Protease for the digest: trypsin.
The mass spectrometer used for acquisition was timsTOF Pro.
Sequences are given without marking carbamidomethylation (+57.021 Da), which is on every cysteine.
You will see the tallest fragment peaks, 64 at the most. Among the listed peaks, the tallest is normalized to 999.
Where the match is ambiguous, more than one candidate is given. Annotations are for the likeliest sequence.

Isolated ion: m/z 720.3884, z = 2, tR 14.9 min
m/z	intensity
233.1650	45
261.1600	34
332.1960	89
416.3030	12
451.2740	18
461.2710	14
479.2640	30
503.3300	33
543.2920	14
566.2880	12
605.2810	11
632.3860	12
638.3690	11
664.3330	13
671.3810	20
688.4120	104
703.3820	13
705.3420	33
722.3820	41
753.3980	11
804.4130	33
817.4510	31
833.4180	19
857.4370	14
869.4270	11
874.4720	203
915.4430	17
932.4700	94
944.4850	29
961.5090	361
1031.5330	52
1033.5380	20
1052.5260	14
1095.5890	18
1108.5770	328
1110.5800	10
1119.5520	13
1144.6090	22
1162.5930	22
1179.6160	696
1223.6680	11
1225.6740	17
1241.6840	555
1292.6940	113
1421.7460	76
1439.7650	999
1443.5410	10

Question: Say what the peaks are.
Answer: 416.3030 y3, 503.3300 y4, 688.4120 y6, 817.4510 y7, 874.4720 y8, 961.5090 y9, 1108.5770 y10, 1179.6160 y11, 1292.6940 y12, 261.1600 b2, 332.1960 b3, 479.2640 b4, 566.2880 b5, 671.3810 y6-NH3, 857.4370 y8-NH3, 944.4850 y9-NH3, 1162.5930 y11-NH3, 1119.5520 b11-H2O, 233.1650 a2, 451.2740 a4, 1439.7650 precursor

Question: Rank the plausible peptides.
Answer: FIAFSGEGQSLRK (99%)

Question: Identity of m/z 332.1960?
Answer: The ion at m/z 332.1960 is b3, corresponding to the first 3 residues (FIA), charge 1+.

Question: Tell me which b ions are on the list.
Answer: b2, b3, b4 and b5.